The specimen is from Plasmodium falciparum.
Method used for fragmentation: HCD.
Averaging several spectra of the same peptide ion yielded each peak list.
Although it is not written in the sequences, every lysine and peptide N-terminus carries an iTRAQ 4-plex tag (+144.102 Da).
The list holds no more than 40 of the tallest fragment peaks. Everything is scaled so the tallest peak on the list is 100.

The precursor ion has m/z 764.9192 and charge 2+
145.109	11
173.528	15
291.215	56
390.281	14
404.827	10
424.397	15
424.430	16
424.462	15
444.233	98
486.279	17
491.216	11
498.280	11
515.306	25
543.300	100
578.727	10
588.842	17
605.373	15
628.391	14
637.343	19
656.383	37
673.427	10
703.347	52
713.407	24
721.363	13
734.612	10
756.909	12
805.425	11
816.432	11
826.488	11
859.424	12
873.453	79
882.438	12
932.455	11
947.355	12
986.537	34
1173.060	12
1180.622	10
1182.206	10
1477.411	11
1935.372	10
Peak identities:
- tag ion, 145.11
- b3+, 444.23
- a4+, 515.31
- b4+, 543.30
- a5+, 628.39
- b5+, 656.38
- y7+, 703.35
- b6+, 713.41
- y8+, 816.43
- b7+, 826.49
- y9+, 873.45
- y10+, 986.54
Peptide: NGQVIGIGAGQQSR
Confidence: 0.90
PTMs: only the fixed ones; Formula: C60[13C]3H109N22[15N]O21; Calculated mass: 1527.8239 Da; Bonds covered: 5 of 13; Order not shown by the fragments: N1-Q3, G8-R14